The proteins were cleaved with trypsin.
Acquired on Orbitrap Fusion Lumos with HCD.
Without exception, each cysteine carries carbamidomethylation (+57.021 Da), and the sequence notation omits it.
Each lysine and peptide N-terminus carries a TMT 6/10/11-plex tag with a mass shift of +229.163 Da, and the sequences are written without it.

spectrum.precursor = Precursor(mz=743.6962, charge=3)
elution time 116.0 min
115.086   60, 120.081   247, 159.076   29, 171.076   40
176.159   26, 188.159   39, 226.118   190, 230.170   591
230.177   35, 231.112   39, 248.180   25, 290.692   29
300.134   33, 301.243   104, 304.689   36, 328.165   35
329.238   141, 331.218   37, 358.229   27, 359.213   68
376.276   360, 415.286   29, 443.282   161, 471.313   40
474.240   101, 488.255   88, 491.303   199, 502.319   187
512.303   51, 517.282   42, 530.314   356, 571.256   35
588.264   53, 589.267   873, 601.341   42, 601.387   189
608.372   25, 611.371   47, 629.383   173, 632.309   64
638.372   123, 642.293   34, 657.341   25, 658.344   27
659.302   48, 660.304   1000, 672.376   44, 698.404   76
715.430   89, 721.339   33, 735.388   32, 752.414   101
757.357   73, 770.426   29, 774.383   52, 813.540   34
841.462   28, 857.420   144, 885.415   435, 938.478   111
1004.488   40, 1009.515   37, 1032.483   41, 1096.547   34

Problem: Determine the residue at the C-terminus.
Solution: Lysine, symbol K.

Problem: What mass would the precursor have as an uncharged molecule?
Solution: From (m/z − 1.00728) × 3 we get 2228.067 Da.

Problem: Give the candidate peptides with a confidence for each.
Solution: EDDAPQFTSAGENFDK, probability 99%

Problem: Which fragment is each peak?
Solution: y(1) +K at 376.28; y(2) +D at 491.30; y(3) +F at 638.37; y(4) +N at 752.41; y(6) +GE at 938.48; y(7) +A at 1009.52; y(8) +S at 1096.55; b(1) +E at 359.21; b(2) +D at 474.24; b(3) +D at 589.27; b(4) +A at 660.30; b(5) +P at 757.36; b(6) +Q at 885.42; b(7) +F at 1032.48; y(4)-NH3 at 735.39; b(3)-H2O at 571.26; b(4)-H2O at 642.29; a(1) at 331.22; a(4) at 632.31; a(6) at 857.42; a(7) at 1004.49; internal-SA at 159.08; internal-PQ at 226.12; imm F at 120.08; cleaved tag at 230.17

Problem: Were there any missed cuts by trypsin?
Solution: No site was missed.

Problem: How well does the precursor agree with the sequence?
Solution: Since the calculated m/z is 743.6952, the error works out to +1.3 ppm.

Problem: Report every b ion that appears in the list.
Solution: b1, b2, b3, b4, b5, b6 and b7.

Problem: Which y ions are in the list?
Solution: y1, y2, y3, y4, y6, y7 and y8.